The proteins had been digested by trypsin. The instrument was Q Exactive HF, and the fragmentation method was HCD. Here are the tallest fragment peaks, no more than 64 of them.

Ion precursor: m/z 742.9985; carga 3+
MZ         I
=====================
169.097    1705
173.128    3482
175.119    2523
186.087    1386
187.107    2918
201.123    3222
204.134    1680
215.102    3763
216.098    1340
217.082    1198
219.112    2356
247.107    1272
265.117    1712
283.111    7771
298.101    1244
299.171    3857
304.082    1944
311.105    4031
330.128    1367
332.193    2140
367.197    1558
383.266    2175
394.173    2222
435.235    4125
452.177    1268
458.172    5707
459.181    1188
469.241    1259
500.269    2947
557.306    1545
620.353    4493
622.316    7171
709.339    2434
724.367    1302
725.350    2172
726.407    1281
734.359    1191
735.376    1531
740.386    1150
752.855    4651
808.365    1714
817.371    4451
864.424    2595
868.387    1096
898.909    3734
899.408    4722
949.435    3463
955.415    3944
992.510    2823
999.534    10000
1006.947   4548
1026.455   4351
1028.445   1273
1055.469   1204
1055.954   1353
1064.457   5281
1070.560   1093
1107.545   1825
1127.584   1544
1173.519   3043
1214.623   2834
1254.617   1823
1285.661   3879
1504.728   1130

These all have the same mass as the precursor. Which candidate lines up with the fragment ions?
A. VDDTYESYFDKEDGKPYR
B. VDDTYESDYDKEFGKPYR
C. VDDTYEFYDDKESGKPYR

It is A, VDDTYESYFDKEDGKPYR. Ion types: b and y; matched: 18 for A, 13 for B and 12 for C.

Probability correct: 0.99
Fragment assignments: y1 175.12, y3 435.24, y5 620.35, y6 735.38, y7 864.42, y8 992.51, y9 1107.55, y10 1254.62, y11^2 709.34, y12 1504.73, y12^2 752.86, y13^2 817.37, y14^2 898.91, y15^2 949.44, y16^2 1006.95, y17^2 1064.46, b2 215.10, b3 330.13, y13-H2O^2 808.37, y17-H2O^2 1055.47, y17-NH3^2 1055.95, a2 187.11, y14^2 13C 899.41
Another precursor seems to contribute: M(+15.99)YFASDMPGTYGK (2+), giving y2 204.13, b2 311.11, y3 367.20, b3 458.17, y6 622.32, y8 868.39, y9 955.42, y10 1026.46, y11 1173.52